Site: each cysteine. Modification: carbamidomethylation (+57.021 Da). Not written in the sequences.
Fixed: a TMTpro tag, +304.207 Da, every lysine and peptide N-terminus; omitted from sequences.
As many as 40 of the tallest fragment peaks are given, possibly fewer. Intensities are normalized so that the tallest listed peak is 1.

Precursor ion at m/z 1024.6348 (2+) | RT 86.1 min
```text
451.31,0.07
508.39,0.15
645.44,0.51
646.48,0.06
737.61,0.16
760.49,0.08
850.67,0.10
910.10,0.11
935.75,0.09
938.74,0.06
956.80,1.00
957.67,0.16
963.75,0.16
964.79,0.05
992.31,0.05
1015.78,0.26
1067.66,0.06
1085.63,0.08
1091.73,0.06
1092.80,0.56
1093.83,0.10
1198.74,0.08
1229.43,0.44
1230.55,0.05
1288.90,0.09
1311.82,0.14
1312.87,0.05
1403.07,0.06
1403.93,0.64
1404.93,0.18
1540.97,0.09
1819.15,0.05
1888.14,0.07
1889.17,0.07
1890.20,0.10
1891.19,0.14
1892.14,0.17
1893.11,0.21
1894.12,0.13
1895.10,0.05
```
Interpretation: KLLEPVDHGK
Confidence: near certain
Formula: C75[13C]21H161N17[15N]6O24; Calculated monoisotopic mass: 2047.2611 Da; Error: -3.0 ppm; Share of listed intensity explained: 74%; Organism: Homo sapiens
Fragment ions:
```text
451.31,0.07 = y1
508.39,0.15 = y2
645.44,0.51 = y3
646.48,0.06 = y3 13C
737.61,0.16 = b1
760.49,0.08 = y4
850.67,0.10 = b2
910.10,0.11 = n/a
935.75,0.09 = a3
938.74,0.06 = y6-H2O
956.80,1.00 = y6
957.67,0.16 = y6 13C
963.75,0.16 = b3
964.79,0.05 = b3 13C
992.31,0.05 = n/a
1015.78,0.26 = prec-H2O(2+)
1067.66,0.06 = y7-H2O
1085.63,0.08 = y7
1091.73,0.06 = n/a
1092.80,0.56 = b4
1093.83,0.10 = b4 13C
1198.74,0.08 = y8
1229.43,0.44 = n/a
1230.55,0.05 = n/a
1288.90,0.09 = b6
1311.82,0.14 = y9
1312.87,0.05 = y9 13C
1403.07,0.06 = n/a
1403.93,0.64 = b7
1404.93,0.18 = b7 13C
1540.97,0.09 = b8
1819.15,0.05 = n/a
1888.14,0.07 = n/a
1889.17,0.07 = n/a
1890.20,0.10 = n/a
1891.19,0.14 = n/a
1892.14,0.17 = n/a
1893.11,0.21 = n/a
1894.12,0.13 = n/a
1895.10,0.05 = n/a
```

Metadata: Species: Homo sapiens. The sample: strain: HEK293A; material: cells; extract: streptavidin pulldown of biotinylated proteins; multiplexed conditions: Galphaq(Q209L)-TurboID, Galphaq(wild type)-TurboID, TurboID-CaaX control. Enzymatic digestion was performed using trypsin. Run on Orbitrap Fusion, fragmented with CID. Fragment tolerance: 0.5 m/z.